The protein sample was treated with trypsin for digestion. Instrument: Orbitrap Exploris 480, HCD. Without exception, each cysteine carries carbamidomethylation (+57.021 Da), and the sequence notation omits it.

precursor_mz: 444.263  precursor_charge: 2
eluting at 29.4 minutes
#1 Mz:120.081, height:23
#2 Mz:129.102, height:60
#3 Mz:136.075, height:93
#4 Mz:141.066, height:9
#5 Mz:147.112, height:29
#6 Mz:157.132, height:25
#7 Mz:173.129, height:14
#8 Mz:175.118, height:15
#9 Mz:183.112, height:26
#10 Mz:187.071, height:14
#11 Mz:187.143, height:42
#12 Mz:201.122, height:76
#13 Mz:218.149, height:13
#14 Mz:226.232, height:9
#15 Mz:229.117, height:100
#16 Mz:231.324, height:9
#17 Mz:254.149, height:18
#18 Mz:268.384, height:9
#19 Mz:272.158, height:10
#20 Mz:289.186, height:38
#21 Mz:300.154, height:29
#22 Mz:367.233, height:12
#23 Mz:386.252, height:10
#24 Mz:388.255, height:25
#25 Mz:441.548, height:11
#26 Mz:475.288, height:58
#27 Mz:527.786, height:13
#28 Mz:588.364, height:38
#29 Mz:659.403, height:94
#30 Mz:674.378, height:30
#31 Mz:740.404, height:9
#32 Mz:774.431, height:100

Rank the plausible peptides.
- LDALSVAAK (99%)

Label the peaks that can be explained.
y1-H2O+ (129.102), y1+ (147.112), internal-DA (187.071), a2+ (201.122), y2+ (218.149), b2+ (229.117), a3+ (272.158), y3+ (289.186), b3+ (300.154), y4+ (388.255), y5+ (475.288), y6+ (588.364), y7+ (659.403), y8+ (774.431)

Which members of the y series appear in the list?
y1, y2, y3, y4, y5, y6, y7 and y8.

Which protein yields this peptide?
Huntington interacting protein related 1 (hipr-1, Q02328), residues 834 to 842.